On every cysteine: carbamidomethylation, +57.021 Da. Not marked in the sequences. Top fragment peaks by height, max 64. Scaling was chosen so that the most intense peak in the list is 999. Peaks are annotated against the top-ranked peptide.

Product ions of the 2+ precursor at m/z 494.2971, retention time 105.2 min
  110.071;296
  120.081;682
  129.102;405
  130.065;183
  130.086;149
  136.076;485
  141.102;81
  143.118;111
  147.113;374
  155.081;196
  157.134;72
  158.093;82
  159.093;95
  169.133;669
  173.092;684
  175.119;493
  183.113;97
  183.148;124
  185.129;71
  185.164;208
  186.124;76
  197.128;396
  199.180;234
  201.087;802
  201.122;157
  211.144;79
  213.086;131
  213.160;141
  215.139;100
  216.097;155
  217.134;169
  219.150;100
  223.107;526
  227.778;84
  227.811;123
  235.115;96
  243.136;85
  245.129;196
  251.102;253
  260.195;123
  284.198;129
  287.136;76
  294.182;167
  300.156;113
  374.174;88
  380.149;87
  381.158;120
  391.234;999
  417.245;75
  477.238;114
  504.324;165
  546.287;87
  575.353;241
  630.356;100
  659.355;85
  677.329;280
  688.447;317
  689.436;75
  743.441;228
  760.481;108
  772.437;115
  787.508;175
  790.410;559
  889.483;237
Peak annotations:
147.113,y1 +K
294.182,y2 +F
391.234,y3 +P
504.324,y4 +L
575.353,y5 +A
688.447,y6 +L
787.508,y7 +V
201.087,b2 +AE
300.156,b3 +V
129.102,y1-H2O
130.086,y1-NH3
173.092,a2
284.198,internal VLA
120.081,immonium F
Hits:
1. AEVLALPFK (confidence 0.99)
PTMs: none | Calculated mass: 986.5801 Da | Backbone bonds with an ion: 7 of 8 | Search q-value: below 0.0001 | Observed mass: 986.580 Da

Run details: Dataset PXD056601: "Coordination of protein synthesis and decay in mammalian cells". In terms of species, the sample is from Mus musculus. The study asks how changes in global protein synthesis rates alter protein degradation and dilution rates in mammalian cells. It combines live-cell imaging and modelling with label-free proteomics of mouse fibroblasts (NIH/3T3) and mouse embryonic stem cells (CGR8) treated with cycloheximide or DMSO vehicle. Digestion protease: trypsin. MS instrument: Orbitrap Exploris 480 | fragmentation: HCD.